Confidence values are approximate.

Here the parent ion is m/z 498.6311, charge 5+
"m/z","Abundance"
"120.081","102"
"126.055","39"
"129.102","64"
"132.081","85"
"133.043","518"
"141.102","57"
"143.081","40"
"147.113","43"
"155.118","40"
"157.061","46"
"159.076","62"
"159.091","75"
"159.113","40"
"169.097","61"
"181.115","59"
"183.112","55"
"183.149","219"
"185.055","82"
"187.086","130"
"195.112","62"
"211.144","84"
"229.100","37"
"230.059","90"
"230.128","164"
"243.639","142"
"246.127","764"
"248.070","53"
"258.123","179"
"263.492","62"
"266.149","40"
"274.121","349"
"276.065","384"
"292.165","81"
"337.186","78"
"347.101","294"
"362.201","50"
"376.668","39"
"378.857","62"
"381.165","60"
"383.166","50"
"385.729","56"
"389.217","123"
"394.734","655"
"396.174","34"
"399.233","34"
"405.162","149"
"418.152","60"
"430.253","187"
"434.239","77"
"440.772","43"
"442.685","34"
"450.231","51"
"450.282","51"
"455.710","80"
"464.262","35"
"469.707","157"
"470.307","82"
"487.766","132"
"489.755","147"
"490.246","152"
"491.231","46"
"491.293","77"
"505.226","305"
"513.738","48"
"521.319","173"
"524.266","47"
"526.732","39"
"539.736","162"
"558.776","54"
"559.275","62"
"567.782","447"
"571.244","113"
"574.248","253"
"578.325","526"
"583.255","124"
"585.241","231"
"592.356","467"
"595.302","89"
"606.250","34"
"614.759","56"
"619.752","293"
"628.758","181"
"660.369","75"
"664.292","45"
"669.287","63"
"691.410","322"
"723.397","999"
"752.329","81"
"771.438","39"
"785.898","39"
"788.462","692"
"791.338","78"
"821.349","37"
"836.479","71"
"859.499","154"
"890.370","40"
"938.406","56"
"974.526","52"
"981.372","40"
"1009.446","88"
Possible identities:
1. AWC[Carbamidomethyl]VHHFAC[Carbamidomethyl]SVC[Carbamidomethyl]DAPLSTRSK 99%
Modified residues: carbamidomethylation on C3, carbamidomethylation on C9 and carbamidomethylation on C12
Chemical formula: C106H161N33O31S3
Calculated monoisotopic mass: 2488.1198 Da
Error: -0.3 ppm
Explained intensity: 53%
From protein: LIM domain-containing protein (LOC113496330, A0A7E5VSH9)
Protein's organism: Trichoplusia ni
Order not shown by the fragments: A1-W2, V4-H6, T18-S20
Identified fragments:
m/z 788.46: y7
m/z 394.73: y7^2
m/z 578.33: y5
m/z 133.04: Imm-C(cam)
m/z 567.78: y10^2
m/z 276.07: C[Carbamidomethyl]D internal
m/z 691.41: y6
m/z 505.23: b8^2
m/z 347.10: C[Carbamidomethyl]DA internal
m/z 619.75: b10-H2O^2
m/z 585.24: b9^2
m/z 183.15: PL-CO internal
m/z 430.25: y8^2
m/z 628.76: b10^2
m/z 258.12: b2
m/z 230.13: a2
m/z 469.71: b7^2
m/z 859.50: y8
m/z 487.77: y9^2
m/z 120.08: Imm-F
m/z 230.06: C[Carbamidomethyl]S-H2O internal
m/z 1009.45: b8
m/z 211.14: PL internal
m/z 791.34: b6
m/z 491.29: y4
m/z 159.09: Imm-W
m/z 129.10: y1-H2O
m/z 669.29: b11-H2O^2
m/z 263.49: y7^3
m/z 559.28: y10-H2O^2 iso1
m/z 378.86: y10^3
m/z 169.10: AP internal
m/z 418.15: b3
m/z 141.10: AP-CO internal
m/z 385.73: y7-H2O^2
m/z 938.41: b7
m/z 558.78: y10-H2O^2
m/z 248.07: C[Carbamidomethyl]S internal
m/z 974.53: y9
m/z 147.11: y1
m/z 771.44: y7-NH3
m/z 396.17: b6^2

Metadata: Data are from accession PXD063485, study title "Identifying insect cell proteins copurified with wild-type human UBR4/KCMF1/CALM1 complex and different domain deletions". The analysed material came from Trichoplusia ni. Human UBR4/KCMF1/CALM1 E4 ubiquitin ligase complexes (wild type and deletions of the KCMF1 ZZ-DZB domain, the UBR4 BS2 domain or the UBR4 UBL domain) were purified from insect cells. LC-MS identified insect proteins that copurify with the complexes, looking for proteins lost on domain deletion. Digests with three proteases were used to map the native N-termini of the copurified proteins. Each run is a combined search result covering several complex variants. Sample conditions: strain: High Five cells; material: purified recombinant human UBR4/KCMF1/CALM1 complex with copurified insect proteins; extract: HisTrap affinity and size-exclusion purification. The peptides come from proteins digested with trypsin. Fragmentation was carried out by HCD, with Orbitrap Exploris 480 as the instrument.